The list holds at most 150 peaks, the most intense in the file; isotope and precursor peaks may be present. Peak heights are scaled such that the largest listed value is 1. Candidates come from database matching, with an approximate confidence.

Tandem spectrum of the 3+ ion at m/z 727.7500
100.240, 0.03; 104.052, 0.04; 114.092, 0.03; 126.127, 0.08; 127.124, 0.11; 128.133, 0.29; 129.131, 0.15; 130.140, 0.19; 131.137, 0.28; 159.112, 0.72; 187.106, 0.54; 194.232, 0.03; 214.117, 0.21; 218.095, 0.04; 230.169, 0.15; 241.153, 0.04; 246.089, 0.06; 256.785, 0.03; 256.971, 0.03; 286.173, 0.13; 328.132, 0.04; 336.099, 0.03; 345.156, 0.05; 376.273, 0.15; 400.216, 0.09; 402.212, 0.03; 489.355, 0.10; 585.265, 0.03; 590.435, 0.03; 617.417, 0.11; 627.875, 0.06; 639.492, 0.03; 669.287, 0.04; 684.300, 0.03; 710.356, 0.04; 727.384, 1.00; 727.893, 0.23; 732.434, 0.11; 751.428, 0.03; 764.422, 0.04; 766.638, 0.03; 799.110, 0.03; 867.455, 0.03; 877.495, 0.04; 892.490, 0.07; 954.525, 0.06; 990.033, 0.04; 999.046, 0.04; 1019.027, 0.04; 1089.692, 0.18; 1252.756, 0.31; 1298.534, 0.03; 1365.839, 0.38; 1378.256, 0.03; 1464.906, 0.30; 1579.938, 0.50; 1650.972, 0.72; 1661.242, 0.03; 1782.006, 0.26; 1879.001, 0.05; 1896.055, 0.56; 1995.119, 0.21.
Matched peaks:
y1 376.273
y2 489.355
y3 617.417
y4 732.434
y5 1089.692
y6 1252.756
y7 1365.839
y8 1464.906
y9 1579.938
y10 1650.972
y11 1782.006
y12 1896.055
y13 1995.119
b2 187.106
b3 286.173
b4 400.216
b6-NH3 585.265
a2 159.112
int. VN 214.117
int. NM-CO 218.095
int. NM 246.089
int. VNM 345.156
imm M 104.052
tag ion 230.169
reporter ion 126.127
reporter ion 127.124
reporter ion 128.133
reporter ion 129.131
reporter ion 130.140
reporter ion 131.137
Peptide call: SVVNMADVIYK(+229.16)DQLK(+229.16)
Probability: 0.99
Other contenders: none found
Elemental formula: C92[13C]8H167N21[15N]2O28S; Calculated monoisotopic mass: 2180.2281 Da; Backbone bonds with an ion: 13 of 14; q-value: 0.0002; Organism: Mus musculus

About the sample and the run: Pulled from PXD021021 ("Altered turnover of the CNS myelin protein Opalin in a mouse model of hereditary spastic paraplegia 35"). Derived from Mus musculus. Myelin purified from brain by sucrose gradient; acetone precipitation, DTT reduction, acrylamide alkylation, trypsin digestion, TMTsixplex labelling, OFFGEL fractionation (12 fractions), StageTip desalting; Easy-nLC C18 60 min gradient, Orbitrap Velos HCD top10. enzyme=trypsin. The mass spectrometer used for acquisition was LTQ Orbitrap Velos. The software merged each recognised isotope cluster into one peak at charge 1.